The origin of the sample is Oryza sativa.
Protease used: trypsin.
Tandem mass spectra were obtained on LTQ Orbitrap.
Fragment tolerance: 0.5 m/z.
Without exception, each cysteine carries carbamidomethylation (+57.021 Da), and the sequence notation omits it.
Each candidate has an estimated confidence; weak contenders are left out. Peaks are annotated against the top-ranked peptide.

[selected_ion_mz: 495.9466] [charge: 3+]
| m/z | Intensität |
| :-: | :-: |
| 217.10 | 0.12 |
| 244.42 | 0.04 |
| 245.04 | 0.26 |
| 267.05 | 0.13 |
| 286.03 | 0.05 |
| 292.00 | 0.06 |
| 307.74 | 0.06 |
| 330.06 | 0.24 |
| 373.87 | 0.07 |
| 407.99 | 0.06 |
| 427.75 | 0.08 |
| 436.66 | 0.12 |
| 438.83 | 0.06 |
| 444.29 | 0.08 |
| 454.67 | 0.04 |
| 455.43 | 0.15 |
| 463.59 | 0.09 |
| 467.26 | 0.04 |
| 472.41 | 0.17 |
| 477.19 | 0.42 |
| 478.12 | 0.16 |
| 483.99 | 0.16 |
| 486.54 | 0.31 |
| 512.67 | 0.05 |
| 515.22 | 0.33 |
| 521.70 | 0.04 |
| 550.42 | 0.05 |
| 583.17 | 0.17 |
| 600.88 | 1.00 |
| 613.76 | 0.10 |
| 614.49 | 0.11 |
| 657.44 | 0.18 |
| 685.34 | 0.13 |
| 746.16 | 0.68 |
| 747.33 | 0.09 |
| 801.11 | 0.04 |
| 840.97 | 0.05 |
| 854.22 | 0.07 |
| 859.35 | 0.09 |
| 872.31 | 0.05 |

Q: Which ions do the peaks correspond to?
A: [(444.29, "y4"), (515.22, "y5"), (614.49, "y6"), (307.74, "y6 2+"), (685.34, "y7"), (407.99, "y8 2+"), (472.41, "y9 2+"), (550.42, "y10 2+"), (600.88, "y11 2+"), (657.44, "y12 2+"), (438.83, "y12 3+"), (286.03, "b3"), (872.31, "b8"), (436.66, "b8 2+"), (486.54, "b9 2+"), (521.70, "b10 2+"), (613.76, "b12 2+"), (427.75, "b8-H2O 2+"), (477.19, "b9-H2O 2+"), (512.67, "b10-H2O 2+")]

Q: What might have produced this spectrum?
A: DGLTREEAVALALK
Assignment confidence: high